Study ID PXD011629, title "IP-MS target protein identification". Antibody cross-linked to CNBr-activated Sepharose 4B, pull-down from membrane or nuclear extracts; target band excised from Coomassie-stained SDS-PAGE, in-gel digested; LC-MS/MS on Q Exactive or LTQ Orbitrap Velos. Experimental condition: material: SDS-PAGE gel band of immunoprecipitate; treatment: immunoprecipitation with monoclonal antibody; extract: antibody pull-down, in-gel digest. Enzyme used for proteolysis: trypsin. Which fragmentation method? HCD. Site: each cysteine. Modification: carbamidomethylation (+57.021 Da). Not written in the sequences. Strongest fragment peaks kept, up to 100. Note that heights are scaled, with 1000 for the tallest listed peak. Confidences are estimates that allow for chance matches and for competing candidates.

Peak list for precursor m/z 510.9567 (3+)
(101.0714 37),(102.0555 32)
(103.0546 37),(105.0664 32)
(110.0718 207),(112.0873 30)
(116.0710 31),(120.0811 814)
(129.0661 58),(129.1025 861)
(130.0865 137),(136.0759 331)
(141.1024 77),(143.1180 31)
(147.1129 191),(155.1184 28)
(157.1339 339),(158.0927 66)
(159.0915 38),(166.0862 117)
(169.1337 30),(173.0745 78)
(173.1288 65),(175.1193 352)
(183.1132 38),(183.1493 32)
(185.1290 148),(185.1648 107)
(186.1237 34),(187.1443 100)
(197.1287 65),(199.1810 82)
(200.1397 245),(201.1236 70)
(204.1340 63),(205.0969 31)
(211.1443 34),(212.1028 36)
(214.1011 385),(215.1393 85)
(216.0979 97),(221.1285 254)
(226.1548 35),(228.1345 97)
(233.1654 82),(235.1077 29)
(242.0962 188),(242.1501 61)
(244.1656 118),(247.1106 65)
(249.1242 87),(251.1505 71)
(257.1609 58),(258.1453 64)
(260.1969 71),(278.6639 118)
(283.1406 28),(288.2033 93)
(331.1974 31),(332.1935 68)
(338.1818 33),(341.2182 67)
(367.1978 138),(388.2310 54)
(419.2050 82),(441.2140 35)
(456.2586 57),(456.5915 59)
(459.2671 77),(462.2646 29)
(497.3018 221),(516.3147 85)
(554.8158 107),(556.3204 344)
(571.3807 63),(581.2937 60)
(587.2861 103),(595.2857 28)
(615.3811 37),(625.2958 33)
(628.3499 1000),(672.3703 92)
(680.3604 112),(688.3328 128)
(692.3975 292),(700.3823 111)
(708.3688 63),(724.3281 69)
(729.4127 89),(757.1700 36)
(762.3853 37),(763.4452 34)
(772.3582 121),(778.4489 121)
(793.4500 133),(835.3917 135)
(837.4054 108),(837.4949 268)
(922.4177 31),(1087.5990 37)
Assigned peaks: 175.1193: y(1) | 388.2310: y(3) | 459.2671: y(4) | 556.3204: y(5) | 278.6639: y(5)++ | 837.4949: y(8) | 497.3018: y(9)++ | 554.8158: y(10)++ | 628.3499: y(11)++ | 692.3975: y(12)++ | 158.0927: y(1)-NH3 | 257.1609: y(2)-NH3 | 283.1406: internal PAN | 419.2050: internal FDR | 112.0873: imm. R-NH3 | 120.0811: imm. F
Hits: {"FKFDRPALPANVR": 0.99}
Calculated monoisotopic mass: 1529.8467 Da; Precursor error: +1.0 ppm; Explained intensity: 33%; Bond coverage: 9 of 12; Species: Homo sapiens; Measured neutral mass: 1529.848 Da; Stretches of unproven order: P6-L8, N11-V12